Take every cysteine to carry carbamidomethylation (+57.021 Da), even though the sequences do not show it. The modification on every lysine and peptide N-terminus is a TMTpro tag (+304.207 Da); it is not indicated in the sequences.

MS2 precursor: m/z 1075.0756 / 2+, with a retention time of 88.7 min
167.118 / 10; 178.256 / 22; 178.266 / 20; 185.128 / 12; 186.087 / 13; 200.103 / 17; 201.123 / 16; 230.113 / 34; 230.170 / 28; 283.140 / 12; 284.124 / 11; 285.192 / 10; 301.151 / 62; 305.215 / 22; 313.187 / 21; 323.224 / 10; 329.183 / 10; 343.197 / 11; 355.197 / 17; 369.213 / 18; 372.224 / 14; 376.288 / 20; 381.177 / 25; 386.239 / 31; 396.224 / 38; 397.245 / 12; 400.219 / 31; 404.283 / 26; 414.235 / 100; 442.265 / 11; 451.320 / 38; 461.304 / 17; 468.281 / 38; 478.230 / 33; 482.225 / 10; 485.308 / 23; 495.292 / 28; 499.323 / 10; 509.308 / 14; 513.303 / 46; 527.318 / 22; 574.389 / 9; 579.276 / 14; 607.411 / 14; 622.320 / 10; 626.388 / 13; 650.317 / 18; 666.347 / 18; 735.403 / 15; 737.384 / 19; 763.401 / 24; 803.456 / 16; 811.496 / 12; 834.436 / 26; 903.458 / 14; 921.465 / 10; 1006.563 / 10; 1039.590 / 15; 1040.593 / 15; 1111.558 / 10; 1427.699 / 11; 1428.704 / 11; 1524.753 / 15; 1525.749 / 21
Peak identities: y1 +K (451.320) | y3 +GV (607.411) | y5 +GF (811.496) | y7 +PM (1039.590) | b1 +V (404.283) | b2 +G (461.304) | b3 +I (574.389) | b5 +ND (803.456) | a1 (376.288) | tag ion (305.215) | y7 isotope (1040.593)
Proposed sequence: VGINDFCPMGFGVK - 90%
Mods: only the fixed ones; Calculated monoisotopic mass: 2148.1357 Da; Cleavages seen: 8 of 13; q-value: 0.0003; Organism: Mus musculus; Precursor neutral mass: 2148.137 Da; Order not shown by the fragments: N4-D5, F6-C7, P8-M9, G10-F11, G12-V13

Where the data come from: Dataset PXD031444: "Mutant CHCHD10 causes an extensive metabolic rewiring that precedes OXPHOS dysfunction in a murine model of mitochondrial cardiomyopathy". The origin of the sample is Mus musculus. Sample details: material: heart. The proteins underwent trypsin digestion. The measurements used Orbitrap Fusion Lumos as the mass spectrometer and HCD for fragmentation.